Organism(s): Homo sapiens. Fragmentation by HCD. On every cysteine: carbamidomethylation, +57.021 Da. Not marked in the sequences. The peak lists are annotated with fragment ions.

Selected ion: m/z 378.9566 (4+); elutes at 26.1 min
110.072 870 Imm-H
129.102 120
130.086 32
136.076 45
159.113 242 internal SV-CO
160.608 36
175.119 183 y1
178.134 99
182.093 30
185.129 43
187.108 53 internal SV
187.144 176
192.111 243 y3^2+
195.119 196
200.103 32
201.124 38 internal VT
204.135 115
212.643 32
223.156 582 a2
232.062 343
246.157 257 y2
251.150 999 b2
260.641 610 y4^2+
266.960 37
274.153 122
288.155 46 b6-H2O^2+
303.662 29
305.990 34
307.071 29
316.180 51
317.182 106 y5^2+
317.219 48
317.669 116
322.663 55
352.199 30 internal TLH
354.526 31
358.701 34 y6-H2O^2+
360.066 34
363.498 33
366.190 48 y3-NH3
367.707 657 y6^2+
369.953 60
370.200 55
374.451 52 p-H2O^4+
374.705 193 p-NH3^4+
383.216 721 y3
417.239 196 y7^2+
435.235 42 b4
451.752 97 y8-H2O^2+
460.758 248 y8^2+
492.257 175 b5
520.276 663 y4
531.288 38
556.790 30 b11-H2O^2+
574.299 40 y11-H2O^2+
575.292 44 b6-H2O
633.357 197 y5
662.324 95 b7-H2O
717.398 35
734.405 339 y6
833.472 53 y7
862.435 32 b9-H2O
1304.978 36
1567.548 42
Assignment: HLPSGTSVTLHHAR - near certain
Mods: none
Chemical formula: C65H105N23O19
Calculated monoisotopic mass: 1511.7957 Da
Mass error: +1.0 ppm
Protein: Surfactant-associated protein 2 (SFTA2, Q6UW10)
Taxon: Homo sapiens
Neutral mass: 1511.797 Da
Stretches of unproven order: H1-L2, P3-S4